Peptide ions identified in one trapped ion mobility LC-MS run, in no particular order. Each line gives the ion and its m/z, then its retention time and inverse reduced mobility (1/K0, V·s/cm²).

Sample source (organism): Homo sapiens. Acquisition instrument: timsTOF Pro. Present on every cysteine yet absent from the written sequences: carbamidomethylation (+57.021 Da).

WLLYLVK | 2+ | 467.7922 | 76.6 min | 0.822
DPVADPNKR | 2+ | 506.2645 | 10.2 min | 0.871
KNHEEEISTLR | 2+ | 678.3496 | 19.2 min | 0.965
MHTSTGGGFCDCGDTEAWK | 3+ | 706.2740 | 39.5 min | 0.891
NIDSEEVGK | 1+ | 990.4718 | 20.5 min | 1.108
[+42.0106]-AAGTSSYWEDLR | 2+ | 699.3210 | 68.9 min | 1.022
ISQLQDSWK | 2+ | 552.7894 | 39.3 min | 0.907
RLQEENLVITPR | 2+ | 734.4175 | 42.4 min | 1.038
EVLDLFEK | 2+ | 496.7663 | 64.2 min | 0.847
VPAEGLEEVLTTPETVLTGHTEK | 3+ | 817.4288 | 86.1 min | 1.060
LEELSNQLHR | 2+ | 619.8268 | 31.9 min | 0.956
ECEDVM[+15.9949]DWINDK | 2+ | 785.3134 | 53.4 min | 1.015
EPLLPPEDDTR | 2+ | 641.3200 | 43.3 min | 0.953
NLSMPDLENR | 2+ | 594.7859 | 50.7 min | 0.901
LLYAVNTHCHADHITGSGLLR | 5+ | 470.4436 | 47.7 min | 0.836
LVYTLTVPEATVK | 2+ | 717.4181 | 65.2 min | 1.017
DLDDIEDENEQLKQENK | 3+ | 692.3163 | 43.5 min | 0.860
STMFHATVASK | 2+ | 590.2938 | 26.4 min | 0.925
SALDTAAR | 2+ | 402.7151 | 17.5 min | 0.775
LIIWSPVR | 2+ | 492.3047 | 66.1 min | 0.826
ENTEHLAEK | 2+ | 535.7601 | 0.7 min | 0.853
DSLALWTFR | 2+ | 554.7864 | 78.7 min | 0.882
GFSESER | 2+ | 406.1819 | 11.0 min | 0.773
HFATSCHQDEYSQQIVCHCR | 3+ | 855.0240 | 29.9 min | 1.043
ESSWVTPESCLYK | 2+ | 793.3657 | 56.4 min | 1.032
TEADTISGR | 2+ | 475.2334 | 17.6 min | 0.800
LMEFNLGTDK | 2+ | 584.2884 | 57.1 min | 0.911
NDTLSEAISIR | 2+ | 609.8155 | 53.3 min | 0.943
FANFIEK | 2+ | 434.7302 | 42.5 min | 0.809
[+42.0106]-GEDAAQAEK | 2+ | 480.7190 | 18.6 min | 0.849
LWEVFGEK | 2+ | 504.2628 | 61.7 min | 0.847
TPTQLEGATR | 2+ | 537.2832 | 23.7 min | 0.864
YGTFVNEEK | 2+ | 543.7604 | 30.3 min | 0.886
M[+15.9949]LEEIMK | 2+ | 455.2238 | 34.9 min | 0.851
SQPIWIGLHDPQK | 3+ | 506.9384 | 51.3 min | 0.812
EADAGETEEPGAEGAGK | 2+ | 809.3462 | 21.8 min | 1.018
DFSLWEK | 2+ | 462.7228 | 60.6 min | 0.809
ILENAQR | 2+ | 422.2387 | 17.3 min | 0.791
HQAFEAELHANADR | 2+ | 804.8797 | 28.7 min | 1.069
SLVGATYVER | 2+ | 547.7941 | 40.7 min | 0.896
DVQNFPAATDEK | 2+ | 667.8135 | 36.5 min | 0.943